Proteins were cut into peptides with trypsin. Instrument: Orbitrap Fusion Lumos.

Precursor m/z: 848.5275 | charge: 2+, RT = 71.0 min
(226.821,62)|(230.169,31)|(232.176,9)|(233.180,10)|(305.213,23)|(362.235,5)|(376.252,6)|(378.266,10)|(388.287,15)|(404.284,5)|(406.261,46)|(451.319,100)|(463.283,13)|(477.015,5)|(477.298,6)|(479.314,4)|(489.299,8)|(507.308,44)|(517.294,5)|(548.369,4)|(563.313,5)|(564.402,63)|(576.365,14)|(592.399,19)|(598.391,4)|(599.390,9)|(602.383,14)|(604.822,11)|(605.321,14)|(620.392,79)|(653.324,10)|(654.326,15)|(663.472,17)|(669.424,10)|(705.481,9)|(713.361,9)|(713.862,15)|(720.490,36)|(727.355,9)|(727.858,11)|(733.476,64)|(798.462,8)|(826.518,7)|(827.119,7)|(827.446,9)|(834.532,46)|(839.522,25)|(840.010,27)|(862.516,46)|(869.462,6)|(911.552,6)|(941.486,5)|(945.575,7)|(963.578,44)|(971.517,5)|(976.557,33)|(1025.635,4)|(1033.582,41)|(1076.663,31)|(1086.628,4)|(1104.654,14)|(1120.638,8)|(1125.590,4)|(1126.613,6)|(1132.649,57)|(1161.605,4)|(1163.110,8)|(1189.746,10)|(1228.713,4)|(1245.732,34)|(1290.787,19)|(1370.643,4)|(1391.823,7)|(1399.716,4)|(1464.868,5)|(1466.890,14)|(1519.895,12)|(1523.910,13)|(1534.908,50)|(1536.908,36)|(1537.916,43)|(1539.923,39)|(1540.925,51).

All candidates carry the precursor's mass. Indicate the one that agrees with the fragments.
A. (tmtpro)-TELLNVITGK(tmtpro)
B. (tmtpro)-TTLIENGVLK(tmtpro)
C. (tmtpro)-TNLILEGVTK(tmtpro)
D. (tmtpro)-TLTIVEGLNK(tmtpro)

B, that is, (tmtpro)-TTLIENGVLK(tmtpro).

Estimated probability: 99%
Peak assignments: 305.213 [tag ion], 378.266 [a1], 406.261 [b1], 451.319 [y1], 479.314 [a2], 489.299 [b2-H2O], 507.308 [b2], 564.402 [y2], 592.399 [a3], 602.383 [b3-H2O], 620.392 [b3], 663.472 [y3], 705.481 [a4], 720.490 [y4], 733.476 [b4], 834.532 [y5], 839.522 [prec-H2O^2], 840.010 [prec-NH3^2], 862.516 [b5], 963.578 [y6], 976.557 [b6], 1033.582 [b7], 1076.663 [y7], 1104.654 [a8], 1132.649 [b8], 1189.746 [y8], 1228.713 [b9-NH3], 1245.732 [b9], 1290.787 [y9]